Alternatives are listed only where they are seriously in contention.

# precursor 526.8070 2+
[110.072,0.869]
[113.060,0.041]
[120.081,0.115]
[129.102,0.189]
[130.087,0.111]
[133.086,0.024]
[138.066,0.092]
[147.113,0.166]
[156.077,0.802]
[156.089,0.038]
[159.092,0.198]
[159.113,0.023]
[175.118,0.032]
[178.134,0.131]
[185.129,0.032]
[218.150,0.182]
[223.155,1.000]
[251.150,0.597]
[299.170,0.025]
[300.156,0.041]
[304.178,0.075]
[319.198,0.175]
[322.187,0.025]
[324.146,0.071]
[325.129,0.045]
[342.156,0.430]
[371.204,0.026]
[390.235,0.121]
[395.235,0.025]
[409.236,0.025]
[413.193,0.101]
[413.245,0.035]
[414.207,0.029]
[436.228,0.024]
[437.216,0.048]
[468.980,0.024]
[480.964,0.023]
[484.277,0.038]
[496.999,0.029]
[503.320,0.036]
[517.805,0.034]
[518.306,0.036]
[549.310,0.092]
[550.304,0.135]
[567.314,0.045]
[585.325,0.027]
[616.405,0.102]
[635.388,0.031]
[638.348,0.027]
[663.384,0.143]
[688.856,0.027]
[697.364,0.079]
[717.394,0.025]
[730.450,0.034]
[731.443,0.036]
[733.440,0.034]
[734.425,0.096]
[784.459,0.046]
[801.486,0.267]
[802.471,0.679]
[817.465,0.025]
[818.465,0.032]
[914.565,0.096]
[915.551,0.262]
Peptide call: HIAN(deam)LLATAK
Certainty: confident
Not ruled out: nothing close
Explained intensity: 62%
Species: Homo sapiens
Observed mass: 1051.599 Da
Stretches of unproven order: none
Annotated peaks: 110.072 [imm(H)], 129.102 [y(1)-H2O], 130.087 [y(1)-NH3], 147.113 [y(1)], 185.129 [int(IA)], 218.150 [y(2)], 223.155 [a(2)], 251.150 [b(2)], 300.156 [int(IAN(deam))], 304.178 [b(3)-H2O], 319.198 [y(3)], 322.187 [b(3)], 390.235 [y(4)], 409.236 [b(8)-H2O^2+], 437.216 [b(4)], 503.320 [y(5)], 517.805 [p-H2O^2+], 518.306 [p-H2O^2+ M+1], 550.304 [b(5)], 616.405 [y(6)], 635.388 [a(6)], 663.384 [b(6)], 717.394 [b(7)-NH3], 734.425 [b(7)], 784.459 [y(8)-H2O], 802.471 [y(8)], 817.465 [b(8)-H2O], 915.551 [y(9)]

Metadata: Taxonomy: Homo sapiens. Protease used: trypsin. The spectra were recorded with HCD fragmentation.